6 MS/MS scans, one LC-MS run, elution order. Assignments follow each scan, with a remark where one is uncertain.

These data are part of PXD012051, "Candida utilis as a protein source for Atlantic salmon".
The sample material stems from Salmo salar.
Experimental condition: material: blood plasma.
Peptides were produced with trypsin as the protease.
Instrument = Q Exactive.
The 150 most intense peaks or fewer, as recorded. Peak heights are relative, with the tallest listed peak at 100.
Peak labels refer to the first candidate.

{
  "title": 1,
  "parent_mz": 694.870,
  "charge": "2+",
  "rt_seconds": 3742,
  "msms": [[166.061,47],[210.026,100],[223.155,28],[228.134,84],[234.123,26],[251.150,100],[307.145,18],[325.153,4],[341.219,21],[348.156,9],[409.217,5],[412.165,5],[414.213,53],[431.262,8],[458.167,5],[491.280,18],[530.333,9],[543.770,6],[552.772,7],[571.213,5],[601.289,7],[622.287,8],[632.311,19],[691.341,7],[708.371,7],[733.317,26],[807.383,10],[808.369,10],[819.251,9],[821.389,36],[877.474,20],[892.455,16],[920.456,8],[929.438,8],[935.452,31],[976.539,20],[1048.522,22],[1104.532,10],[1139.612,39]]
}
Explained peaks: 491.28 -> y(5), 821.39 -> y(8) +SQN[+0.9840], 935.45 -> y(9) +N, 1048.52 -> y(10) +L, 228.13 -> b(2) +IN, 341.22 -> b(3) +L
Plausible peptides:
#1 INLLNSQN[+0.9840]SGISK (more likely than not, 70%)
#2 INLLNSQ[+0.9840]NSGISK (less likely, 10%)
Too few site-determining ions to place the modification firmly.
Measured neutral mass: 1387.725 Da

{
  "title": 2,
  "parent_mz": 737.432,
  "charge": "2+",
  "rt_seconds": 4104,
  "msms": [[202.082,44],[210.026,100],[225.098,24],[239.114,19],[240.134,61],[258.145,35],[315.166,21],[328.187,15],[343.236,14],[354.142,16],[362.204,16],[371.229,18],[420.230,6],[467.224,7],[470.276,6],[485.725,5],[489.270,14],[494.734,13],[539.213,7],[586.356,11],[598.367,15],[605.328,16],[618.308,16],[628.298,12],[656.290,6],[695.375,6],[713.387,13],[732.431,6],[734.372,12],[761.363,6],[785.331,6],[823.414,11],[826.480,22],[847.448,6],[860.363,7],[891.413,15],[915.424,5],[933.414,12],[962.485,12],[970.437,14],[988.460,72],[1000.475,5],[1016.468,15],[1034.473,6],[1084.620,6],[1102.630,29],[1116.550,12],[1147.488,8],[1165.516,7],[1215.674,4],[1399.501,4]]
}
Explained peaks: 470.28 -> y(4), 598.37 -> y(5) +K, 826.48 -> y(7) +LD, 1102.63 -> y(9) +LY, 258.15 -> b(3) +GSL, 371.23 -> b(4) +I, 1084.62 -> y(9)-H2O, 240.13 -> b(3)-H2O, 343.24 -> a(4)
Plausible peptides:
#1 GSLILYLDKVSHK with an M+1 precursor (almost certain, 99%)
Modifications: none
Bonds covered: 5 of 12
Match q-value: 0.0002
Measured neutral mass: 1472.849 Da (M+1 peak)

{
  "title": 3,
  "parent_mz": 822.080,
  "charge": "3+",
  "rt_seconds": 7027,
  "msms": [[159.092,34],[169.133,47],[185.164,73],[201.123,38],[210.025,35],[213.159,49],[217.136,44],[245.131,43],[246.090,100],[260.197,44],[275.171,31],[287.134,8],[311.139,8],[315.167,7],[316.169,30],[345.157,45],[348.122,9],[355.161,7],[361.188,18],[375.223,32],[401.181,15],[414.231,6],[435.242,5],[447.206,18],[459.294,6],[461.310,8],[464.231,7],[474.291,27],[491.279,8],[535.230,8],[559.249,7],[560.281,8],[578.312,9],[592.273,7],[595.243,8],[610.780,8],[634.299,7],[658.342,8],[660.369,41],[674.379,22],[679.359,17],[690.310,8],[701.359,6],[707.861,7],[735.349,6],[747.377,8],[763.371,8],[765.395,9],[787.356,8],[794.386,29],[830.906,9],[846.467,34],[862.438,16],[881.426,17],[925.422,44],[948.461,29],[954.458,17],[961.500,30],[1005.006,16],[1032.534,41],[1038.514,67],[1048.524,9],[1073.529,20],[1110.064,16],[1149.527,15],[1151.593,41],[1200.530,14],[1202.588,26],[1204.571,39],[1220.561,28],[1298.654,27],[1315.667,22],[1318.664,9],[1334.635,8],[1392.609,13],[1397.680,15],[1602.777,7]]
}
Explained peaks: 260.20 -> y(2) +IK, 375.22 -> y(3) +D, 474.29 -> y(4) +V, 660.37 -> y(5) +W, 846.47 -> y(7) +SV, 961.50 -> y(8) +D, 1032.53 -> y(9) +A, 1602.78 -> y(15), 213.16 -> b(2) +IV, 763.37 -> b(6), 862.44 -> b(7) +V, 1220.56 -> b(11), 610.78 -> b(11)^2, 707.86 -> b(13)-H2O^2, 185.16 -> a(2), 401.18 -> internal WVD, 159.09 -> immonium W
Plausible peptides:
#1 IVAYYH[+15.9949]VGADDLVADSVWVDIK (more likely than not, 70%)
Measured neutral mass: 2463.218 Da

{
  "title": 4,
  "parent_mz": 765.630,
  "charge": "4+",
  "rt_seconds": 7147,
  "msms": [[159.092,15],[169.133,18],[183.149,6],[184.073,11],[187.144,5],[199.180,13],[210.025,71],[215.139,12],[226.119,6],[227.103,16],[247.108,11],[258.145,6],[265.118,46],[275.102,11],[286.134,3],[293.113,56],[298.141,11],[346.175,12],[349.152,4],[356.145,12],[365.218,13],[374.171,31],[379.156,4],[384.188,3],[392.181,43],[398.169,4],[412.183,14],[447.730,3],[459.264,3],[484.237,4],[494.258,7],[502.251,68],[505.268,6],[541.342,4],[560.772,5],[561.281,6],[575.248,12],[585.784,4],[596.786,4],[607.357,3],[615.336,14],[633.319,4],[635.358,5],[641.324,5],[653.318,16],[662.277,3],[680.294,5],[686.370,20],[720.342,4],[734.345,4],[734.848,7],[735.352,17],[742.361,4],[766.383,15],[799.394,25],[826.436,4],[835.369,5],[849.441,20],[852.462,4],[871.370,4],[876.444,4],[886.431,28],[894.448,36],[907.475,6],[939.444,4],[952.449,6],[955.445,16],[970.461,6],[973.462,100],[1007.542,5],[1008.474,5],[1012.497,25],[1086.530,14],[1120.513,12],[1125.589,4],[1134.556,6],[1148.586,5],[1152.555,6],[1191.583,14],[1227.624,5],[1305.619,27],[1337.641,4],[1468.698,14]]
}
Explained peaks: 365.22 -> y(3) +AFK, 494.26 -> y(4) +E, 641.32 -> y(5) +F, 799.39 -> y(7) +GT, 886.43 -> y(8) +S, 973.46 -> y(9) +S, 1086.53 -> y(10) +I, 293.11 -> b(2) +EY, 392.18 -> b(3) +V, 505.27 -> b(4) +L, 955.45 -> y(9)-H2O, 1120.51 -> y(20)-NH3^2, 275.10 -> b(2)-H2O, 374.17 -> b(3)-H2O, 265.12 -> a(2), 298.14 -> internal PEA, 349.15 -> internal ANY, 412.18 -> internal PEAN, 575.25 -> internal PEANY
Plausible peptides:
#1 EYVLPSLSIHMQPEANYISSGTFEAFK with an M+1 precursor (highly likely, 85%)
Modifications: none
Bonds covered: 10 of 26
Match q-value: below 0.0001
Measured neutral mass: 3058.491 Da (M+1 peak)

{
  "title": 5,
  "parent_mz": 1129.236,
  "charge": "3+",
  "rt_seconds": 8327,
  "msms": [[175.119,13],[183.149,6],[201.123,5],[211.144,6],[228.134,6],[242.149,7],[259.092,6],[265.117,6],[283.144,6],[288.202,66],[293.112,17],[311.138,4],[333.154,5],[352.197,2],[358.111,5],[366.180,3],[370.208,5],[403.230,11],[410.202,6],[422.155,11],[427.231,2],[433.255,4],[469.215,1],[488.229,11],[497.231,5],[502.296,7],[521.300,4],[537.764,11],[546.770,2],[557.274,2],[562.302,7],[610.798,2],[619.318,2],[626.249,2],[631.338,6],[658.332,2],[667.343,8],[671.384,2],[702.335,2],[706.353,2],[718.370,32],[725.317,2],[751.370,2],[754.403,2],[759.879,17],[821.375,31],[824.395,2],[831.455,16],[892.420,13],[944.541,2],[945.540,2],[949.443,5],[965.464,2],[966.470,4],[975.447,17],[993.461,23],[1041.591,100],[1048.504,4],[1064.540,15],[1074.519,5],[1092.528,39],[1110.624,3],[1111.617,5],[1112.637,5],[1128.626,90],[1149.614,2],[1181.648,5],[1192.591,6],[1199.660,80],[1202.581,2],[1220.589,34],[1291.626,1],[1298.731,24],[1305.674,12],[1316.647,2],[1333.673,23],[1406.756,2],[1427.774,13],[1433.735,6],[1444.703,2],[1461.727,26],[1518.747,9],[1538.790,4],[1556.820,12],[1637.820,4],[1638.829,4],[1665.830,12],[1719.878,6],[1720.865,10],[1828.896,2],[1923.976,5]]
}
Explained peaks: 175.12 -> y(1) +R, 288.20 -> y(2) +L, 403.23 -> y(3) +D, 502.30 -> y(4) +V, 631.34 -> y(5) +E, 718.37 -> y(6) +S, 831.46 -> y(7) +L, 944.54 -> y(8) +L, 1041.59 -> y(9) +P, 521.30 -> y(9)^2, 1199.66 -> y(11) +AS, 1298.73 -> y(12) +V, 1427.77 -> y(13) +E, 1556.82 -> y(14) +E, 1719.88 -> y(15) +Y, 1923.98 -> y(17) +GF, 433.26 -> b(3) +RIY, 562.30 -> b(4) +E, 619.32 -> b(5) +G, 706.35 -> b(6) +S, 821.38 -> b(7) +D, 892.42 -> b(8) +A, 993.46 -> b(9) +T, 497.23 -> b(9)^2, 1092.53 -> b(10) +V, 546.77 -> b(10)^2, 1220.59 -> b(11) +Q, 610.80 -> b(11)^2, 1333.67 -> b(12) +L, 667.34 -> b(12)^2, 1461.73 -> b(13) +Q, 1518.75 -> b(14) +G, 759.88 -> b(14)^2, 1665.83 -> b(15) +F, 1828.90 -> b(16) +Y, 1110.62 -> y(10)-H2O, 1181.65 -> y(11)-H2O, 1538.79 -> y(14)-H2O, 975.45 -> b(9)-H2O, 488.23 -> b(9)-H2O^2, 1074.52 -> b(10)-H2O, 537.76 -> b(10)-H2O^2, 1202.58 -> b(11)-H2O, 1316.65 -> b(12)-NH3, 658.33 -> b(12)-H2O^2, 1444.70 -> b(13)-NH3, 751.37 -> b(14)-NH3^2, 965.46 -> a(9), 1064.54 -> a(10), 1192.59 -> a(11), 1305.67 -> a(12), 1433.74 -> a(13), 1637.82 -> a(15), 183.15 -> internal PL-CO, 201.12 -> internal TV, 211.14 -> internal PL, 228.13 -> internal VQ, 242.15 -> internal QL, 259.09 -> internal EE, 265.12 -> internal YE-CO, 283.14 -> internal FY-CO, 293.11 -> internal YE, 311.14 -> internal FY, 333.15 -> internal QGF, 370.21 -> internal QLQ, 422.16 -> internal YEE, 427.23 -> internal QLQG, 945.54 -> y(8)+i, 966.47 -> a(9)+i, 1638.83 -> a(15)+i
Plausible peptides:
#1 RIYEGSDATVQLQGFYEEVASPLLSEVDLR with an M+1 precursor (almost certain, 99%)
Modifications: none
Bonds covered: 26 of 29
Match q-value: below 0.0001
Measured neutral mass: 3384.686 Da (M+1 peak)

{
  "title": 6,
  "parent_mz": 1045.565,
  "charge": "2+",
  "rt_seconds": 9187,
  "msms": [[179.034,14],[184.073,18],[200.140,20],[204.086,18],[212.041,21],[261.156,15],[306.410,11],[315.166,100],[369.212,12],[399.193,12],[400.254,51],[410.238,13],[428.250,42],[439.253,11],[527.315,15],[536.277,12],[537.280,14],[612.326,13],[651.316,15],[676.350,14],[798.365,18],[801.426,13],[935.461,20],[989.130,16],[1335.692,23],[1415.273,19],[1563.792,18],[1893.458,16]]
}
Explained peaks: 261.16 -> y(2) +NK, 536.28 -> y(4) +FQ, 651.32 -> y(5) +D, 798.37 -> y(6) +F, 1335.69 -> y(11), 1563.79 -> y(13) +ID, 315.17 -> b(3) +SLN, 428.25 -> b(4) +I, 527.32 -> b(5) +V, 410.24 -> b(4)-H2O, 400.25 -> a(4), 439.25 -> internal IDPI
Plausible peptides:
#1 SLNIVIDPIEVVFDFQNK (highly likely, 90%)
Modifications: none
Bonds covered: 8 of 17
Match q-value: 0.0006
Measured neutral mass: 2089.115 Da